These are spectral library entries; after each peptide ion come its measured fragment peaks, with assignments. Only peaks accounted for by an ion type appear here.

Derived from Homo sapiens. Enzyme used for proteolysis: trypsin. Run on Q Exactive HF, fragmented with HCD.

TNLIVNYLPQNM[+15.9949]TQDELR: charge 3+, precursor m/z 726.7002
136.08 = 3525 "imm(Y)"
175.12 = 1492 "y1"
198.12 = 690 "internal PQ-CO"
214.12 = 2068 "internal VN"
216.10 = 9247 "b2"
226.12 = 3452 "internal PQ"
250.12 = 1065 "internal NY-CO"
278.11 = 1440 "internal NY"
288.20 = 2304 "y2"
327.20 = 820 "internal IVN"
329.18 = 6938 "b3"
340.16 = 1238 "internal PQN"
377.18 = 3032 "internal VNY"
391.20 = 1606 "internal NYL"
417.24 = 1752 "y3"
442.27 = 2018 "b4"
490.27 = 989 "internal IVNY"
532.27 = 1182 "y4"
541.34 = 717 "b5"
592.29 = 1952 "y10-CH4SO++"
615.28 = 1128 "y10-H2O++"
615.78 = 2309 "y10-NH3++"
624.29 = 9999 "y10++"
638.35 = 658 "b6-NH3"
655.38 = 1067 "b6"
660.33 = 1304 "y5"
680.83 = 1122 "y11++"
761.38 = 2593 "y6"
801.42 = 1190 "b7-NH3"
818.44 = 1954 "b7"
908.42 = 1009 "y7"
958.46 = 1642 "y8-CH4SO"
1022.46 = 2381 "y8"
1183.57 = 3105 "y10-CH4SO"
1230.54 = 801 "y10-NH3"
1247.57 = 4538 "y10"
Reliability: near certain, 99%